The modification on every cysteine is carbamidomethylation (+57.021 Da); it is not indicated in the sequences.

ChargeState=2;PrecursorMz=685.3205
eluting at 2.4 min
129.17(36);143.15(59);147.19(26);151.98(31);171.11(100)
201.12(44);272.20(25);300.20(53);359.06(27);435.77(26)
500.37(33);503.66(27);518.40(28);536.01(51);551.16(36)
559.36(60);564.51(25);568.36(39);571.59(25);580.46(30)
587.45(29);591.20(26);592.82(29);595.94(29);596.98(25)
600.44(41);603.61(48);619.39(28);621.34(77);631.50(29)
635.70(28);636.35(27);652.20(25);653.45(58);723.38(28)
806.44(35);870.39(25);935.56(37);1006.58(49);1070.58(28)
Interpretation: VAEAEM(ox)ATM(ox)EKK (almost certain, 99%)
PTMs: oxidation on M6 and oxidation on M9; Calculated monoisotopic mass: 1368.6265 Da; Precursor mass error: -0.0 ppm; Taxon: Escherichia coli; Order not shown by the fragments: A4-E5, M9-K11
Fragment ions:
129.17(36) = y1-18;143.15(59) = a2;147.19(26) = y1;151.98(31) = ?;171.11(100) = b2
201.12(44) = ?;272.20(25) = a3;300.20(53) = b3;359.06(27) = ?;435.77(26) = y7^2+
500.37(33) = b5 or y8^2+;503.66(27) = ?;518.40(28) = ?;536.01(51) = y9^2+;551.16(36) = y4
559.36(60) = ?;564.51(25) = ?;568.36(39) = ?;571.59(25) = ?;580.46(30) = ?
587.45(29) = ?;591.20(26) = ?;592.82(29) = ?;595.94(29) = ?;596.98(25) = ?
600.44(41) = y10^2+;603.61(48) = ?;619.39(28) = a6;621.34(77) = ?;631.50(29) = ?
635.70(28) = y11^2+;636.35(27) = ?;652.20(25) = y5;653.45(58) = ?;723.38(28) = y6
806.44(35) = ?;870.39(25) = y7;935.56(37) = ?;1006.58(49) = ?;1070.58(28) = y9

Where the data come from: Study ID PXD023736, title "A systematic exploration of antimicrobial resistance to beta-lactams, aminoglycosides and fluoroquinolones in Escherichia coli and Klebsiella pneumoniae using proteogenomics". The sample analysed here came from Escherichia coli. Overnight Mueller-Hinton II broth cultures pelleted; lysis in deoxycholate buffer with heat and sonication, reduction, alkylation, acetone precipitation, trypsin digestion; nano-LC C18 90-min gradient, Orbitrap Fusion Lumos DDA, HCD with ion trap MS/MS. Sample details: material: cell pellet; medium: Mueller-Hinton II broth; time: overnight culture. Peptides were generated by digestion with trypsin. Spectra from Orbitrap Fusion Lumos, fragmentation method HCD. Fragment tolerance: 0.5 m/z.